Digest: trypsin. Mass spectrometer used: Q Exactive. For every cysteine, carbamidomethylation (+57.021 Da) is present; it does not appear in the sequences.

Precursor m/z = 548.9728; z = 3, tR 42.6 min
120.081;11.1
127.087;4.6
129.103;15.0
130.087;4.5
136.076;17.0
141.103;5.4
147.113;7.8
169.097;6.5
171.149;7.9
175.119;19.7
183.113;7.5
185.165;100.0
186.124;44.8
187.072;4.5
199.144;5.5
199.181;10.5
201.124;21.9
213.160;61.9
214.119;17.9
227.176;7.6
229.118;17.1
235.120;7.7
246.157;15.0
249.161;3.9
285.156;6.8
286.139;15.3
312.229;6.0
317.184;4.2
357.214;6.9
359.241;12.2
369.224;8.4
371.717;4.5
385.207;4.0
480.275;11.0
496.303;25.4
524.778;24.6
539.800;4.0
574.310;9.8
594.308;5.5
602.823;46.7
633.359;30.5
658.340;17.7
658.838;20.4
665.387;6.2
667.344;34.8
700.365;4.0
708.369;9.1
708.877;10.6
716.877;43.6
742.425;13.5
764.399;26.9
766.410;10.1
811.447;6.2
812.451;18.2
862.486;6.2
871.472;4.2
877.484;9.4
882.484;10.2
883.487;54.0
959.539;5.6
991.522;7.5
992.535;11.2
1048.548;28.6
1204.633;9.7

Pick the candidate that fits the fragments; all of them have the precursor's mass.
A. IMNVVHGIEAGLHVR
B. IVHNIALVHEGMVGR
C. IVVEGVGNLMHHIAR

Pick C, IVVEGVGNLMHHIAR.

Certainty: 99%
Peaks accounted for: 171.149 internal VV-28; 175.119 y1; 185.165 a2; 187.072 internal EG; 199.144 internal VV; 201.124 internal VE-28; 213.160 b2; 214.119 internal GVG; 229.118 internal VE; 246.157 y2; 285.156 internal GNL; 286.139 internal VEG; 312.229 b3; 317.184 y5^2+; 359.241 y3; 385.207 internal VVEG; 496.303 y4; 524.778 y9^2+; 574.310 y10^2+; 594.308 y11-17^2+; 602.823 y11^2+; 633.359 y5; 658.340 y12-18^2+; 658.838 y12-17^2+; 667.344 y12^2+; 708.369 y13-17^2+; 708.877 y13-17^2+ isotope; 716.877 y13^2+; 764.399 y6; 766.410 y14^2+; 877.484 y7; 991.522 y8; 1048.548 y9; 1204.633 y11